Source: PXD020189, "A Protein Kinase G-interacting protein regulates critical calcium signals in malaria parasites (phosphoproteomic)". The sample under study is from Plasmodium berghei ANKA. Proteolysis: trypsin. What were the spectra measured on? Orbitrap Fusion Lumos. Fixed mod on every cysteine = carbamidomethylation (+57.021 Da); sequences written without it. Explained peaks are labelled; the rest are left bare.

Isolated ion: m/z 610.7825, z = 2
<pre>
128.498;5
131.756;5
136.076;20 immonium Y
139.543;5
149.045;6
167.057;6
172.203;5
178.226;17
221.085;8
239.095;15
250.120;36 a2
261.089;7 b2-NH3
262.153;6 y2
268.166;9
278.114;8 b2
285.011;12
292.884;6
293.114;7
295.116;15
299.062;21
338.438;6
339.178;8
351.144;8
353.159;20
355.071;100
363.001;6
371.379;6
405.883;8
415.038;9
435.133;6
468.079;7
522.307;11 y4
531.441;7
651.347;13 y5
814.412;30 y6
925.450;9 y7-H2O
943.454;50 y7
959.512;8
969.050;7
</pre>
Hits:
  NYEYEFLSR (confident)
Mods: none
Monoisotopic mass: 1219.5510 Da
Matched intensity: 35%
Bond coverage: 5 of 8
Organism: Plasmodium berghei
Residues the ladder does not order: N1-Y2, F6-L7, S8-R9